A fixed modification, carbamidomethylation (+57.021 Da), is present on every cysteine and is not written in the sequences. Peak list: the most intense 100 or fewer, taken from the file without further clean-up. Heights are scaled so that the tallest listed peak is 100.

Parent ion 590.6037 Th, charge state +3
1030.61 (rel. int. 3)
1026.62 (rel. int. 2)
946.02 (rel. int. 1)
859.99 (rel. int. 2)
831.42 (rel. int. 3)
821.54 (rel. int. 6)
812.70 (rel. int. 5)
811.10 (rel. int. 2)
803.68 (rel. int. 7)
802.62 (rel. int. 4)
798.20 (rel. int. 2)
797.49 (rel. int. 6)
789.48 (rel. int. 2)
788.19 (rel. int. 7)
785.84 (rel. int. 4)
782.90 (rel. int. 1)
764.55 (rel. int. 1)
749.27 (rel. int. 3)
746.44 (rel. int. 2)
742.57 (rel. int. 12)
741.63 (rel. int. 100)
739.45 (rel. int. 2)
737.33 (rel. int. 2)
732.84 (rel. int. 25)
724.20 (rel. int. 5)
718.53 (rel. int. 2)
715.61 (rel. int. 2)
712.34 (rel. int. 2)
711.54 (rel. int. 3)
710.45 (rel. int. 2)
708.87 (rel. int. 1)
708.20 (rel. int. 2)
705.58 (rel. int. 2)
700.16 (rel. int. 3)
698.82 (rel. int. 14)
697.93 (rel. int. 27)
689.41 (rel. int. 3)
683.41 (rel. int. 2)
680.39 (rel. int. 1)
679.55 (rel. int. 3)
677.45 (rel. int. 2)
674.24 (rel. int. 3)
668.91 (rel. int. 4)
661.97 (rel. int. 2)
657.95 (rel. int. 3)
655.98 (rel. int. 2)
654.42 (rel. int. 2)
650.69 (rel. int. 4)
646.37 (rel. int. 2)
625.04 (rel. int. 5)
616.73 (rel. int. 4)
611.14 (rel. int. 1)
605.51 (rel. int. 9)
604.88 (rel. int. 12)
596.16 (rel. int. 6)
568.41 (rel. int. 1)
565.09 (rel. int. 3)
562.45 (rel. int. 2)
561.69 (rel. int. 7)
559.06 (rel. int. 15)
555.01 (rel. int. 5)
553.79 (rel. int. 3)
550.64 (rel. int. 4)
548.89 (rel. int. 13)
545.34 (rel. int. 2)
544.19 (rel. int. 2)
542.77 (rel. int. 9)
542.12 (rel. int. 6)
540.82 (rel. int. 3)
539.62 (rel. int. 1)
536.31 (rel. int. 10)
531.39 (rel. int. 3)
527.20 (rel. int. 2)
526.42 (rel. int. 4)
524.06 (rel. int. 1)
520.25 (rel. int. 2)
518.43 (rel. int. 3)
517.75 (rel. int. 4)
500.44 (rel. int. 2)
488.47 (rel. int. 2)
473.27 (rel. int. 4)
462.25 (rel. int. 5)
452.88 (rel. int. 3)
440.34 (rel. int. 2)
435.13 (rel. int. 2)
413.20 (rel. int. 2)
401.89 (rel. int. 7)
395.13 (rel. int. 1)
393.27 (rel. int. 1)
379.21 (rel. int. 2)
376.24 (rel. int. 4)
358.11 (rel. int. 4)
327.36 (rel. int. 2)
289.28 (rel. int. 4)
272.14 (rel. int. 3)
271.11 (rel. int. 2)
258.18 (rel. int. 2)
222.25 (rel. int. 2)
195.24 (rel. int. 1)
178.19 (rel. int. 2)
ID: CQSWSSMTPHRHQK
ID confidence: very strong, 99%
Modified residues: only the fixed ones; Monoisotopic mass: 1768.7886 Da; Bonds covered: 4 of 13; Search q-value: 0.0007; From protein: Plasminogen (PLG, P00747); Taxon: Homo sapiens; Precursor neutral mass: 1768.789 Da; Order not shown by the fragments: C1-Q2, M7-K14
Explained peaks: b3-H2O 358.11 | b3 376.24 | y8++ 517.75 | b4-H2O 544.19 | y10++ 604.88 | y11++ 697.93 | y12-NH3++ or y12-H2O++ 732.84 | y12++ 741.63

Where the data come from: Biological source: Homo sapiens. Sample details: material: blood plasma, immunodepleted of 14 abundant proteins. Protease used: trypsin. For these measurements the instrument was LTQ Orbitrap Elite and fragmentation was done by CID. Fragment tolerance: 0.5 m/z.